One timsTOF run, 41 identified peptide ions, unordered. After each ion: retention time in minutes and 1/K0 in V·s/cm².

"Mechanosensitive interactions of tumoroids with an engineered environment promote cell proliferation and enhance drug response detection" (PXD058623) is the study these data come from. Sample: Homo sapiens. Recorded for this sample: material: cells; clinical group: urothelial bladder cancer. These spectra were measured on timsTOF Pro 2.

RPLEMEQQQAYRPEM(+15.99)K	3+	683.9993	11.7	0.876
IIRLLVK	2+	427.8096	21.8	0.800
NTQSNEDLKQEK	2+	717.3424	5.4	0.953
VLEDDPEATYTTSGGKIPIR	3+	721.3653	24.1	0.955
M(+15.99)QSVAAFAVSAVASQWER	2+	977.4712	40.3	1.145
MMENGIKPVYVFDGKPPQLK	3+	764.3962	29.9	1.007
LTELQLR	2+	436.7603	20.6	0.782
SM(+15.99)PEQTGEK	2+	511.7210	4.3	0.764
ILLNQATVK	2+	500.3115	18.9	0.815
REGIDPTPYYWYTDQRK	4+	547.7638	25.8	0.776
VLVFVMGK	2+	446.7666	31.9	0.766
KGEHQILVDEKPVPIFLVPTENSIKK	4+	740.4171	31.3	0.987
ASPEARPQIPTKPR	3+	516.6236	10.2	0.796
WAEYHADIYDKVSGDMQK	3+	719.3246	24.0	0.904
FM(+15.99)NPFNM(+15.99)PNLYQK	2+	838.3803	30.8	1.042
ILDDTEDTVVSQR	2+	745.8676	18.9	0.976
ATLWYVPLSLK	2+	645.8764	40.1	0.928
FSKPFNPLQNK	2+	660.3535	20.1	0.930
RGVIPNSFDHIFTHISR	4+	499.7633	30.9	0.801
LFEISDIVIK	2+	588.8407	38.5	0.877
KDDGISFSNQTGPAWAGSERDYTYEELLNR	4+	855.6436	33.1	1.006
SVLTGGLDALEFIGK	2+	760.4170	41.7	1.004
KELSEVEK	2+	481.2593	6.5	0.803
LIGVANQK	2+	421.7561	12.1	0.758
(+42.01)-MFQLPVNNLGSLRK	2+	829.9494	39.6	1.068
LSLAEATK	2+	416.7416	15.9	0.761
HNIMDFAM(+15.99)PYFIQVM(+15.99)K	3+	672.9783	37.5	0.916
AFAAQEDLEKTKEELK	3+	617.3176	21.0	0.851
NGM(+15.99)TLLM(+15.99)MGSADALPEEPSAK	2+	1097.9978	31.4	1.177
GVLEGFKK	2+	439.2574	14.8	0.763
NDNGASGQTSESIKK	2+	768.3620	5.6	0.967
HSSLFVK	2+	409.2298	11.8	0.781
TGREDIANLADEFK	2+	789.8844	29.2	1.026
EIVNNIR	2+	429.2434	12.6	0.771
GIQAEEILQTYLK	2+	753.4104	39.2	1.022
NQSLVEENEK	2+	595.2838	9.6	0.867
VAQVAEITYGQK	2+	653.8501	18.4	0.941
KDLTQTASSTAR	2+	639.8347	7.1	0.914
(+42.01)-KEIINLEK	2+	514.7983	26.9	0.836
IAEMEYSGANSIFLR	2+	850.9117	33.7	1.035
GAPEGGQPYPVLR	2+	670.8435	21.0	0.917